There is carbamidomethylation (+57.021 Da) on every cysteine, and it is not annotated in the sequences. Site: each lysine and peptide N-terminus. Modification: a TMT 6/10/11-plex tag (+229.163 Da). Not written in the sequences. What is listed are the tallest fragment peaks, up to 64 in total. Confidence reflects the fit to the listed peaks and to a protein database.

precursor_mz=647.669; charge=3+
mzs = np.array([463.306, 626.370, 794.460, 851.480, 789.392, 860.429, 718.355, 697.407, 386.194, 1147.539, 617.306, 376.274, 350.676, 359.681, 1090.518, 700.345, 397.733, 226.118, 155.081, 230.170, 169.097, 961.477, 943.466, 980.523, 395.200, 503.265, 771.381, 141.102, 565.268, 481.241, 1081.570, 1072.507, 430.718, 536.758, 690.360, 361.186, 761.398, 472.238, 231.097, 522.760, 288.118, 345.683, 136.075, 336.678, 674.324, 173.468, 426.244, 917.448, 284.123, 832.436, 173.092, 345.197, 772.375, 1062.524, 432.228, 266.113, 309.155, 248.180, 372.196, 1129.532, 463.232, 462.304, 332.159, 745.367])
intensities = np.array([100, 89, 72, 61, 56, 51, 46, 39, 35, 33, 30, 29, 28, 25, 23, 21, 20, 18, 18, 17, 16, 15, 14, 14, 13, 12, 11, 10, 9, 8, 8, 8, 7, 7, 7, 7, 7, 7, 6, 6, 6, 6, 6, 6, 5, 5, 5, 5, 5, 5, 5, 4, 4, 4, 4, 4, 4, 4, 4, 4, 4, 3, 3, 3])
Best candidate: DSANTAATEGPAYSK
P(correct): 99%
Modifications: only the fixed ones
Elemental formula: C77[13C]8H135N19[15N]2O30
Theoretical neutral mass: 1939.9893 Da
Bond coverage: 14 of 14
Protein's organism: Chaetomium thermophilum
Neutral mass: 1939.985 Da
Order taken from the database: none
Annotation: imm Y 136.075, internal PA-CO 141.102, internal GP 155.081, internal PA 169.097, internal TA 173.092, internal GPA 226.118, intact tag 230.170, internal TE 231.097, internal EGP-H2O 266.113, internal EGP 284.123, internal TEG 288.118, internal PAY 332.159, b1 345.197, y1 376.274, y5(2+) 397.733, y6(2+) 426.244, b2 432.228, y2 463.306, b3 503.265, b4 617.306, y3 626.370, a5 690.360, y4 697.407, b5-H2O 700.345, b5 718.355, a6 761.398, b6-H2O 771.381, b6 789.392, y5 794.460, a7 832.436, y6 851.480, b7 860.429, b8-H2O 943.466, b8 961.477, y7 980.523, a9 1062.524, b9-H2O 1072.507, y8 1081.570, b9 1090.518, b10-H2O 1129.532, b10 1147.539

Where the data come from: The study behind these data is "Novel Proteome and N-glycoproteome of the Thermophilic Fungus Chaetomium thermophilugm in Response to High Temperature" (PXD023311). Species sampled: Thermochaetoides thermophila. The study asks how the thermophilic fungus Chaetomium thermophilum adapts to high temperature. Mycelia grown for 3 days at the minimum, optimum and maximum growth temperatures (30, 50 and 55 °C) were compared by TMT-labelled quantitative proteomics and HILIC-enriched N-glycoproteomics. Recorded for this sample: strain: CGMCC 3.17990; material: mycelium; medium: CCM medium; time: 3 days growth; temperature: 30, 50 and 55 °C mixed in one TMT set; fraction: 8. The enzyme used for digestion was trypsin. Spectra from Q Exactive Plus, fragmentation method HCD.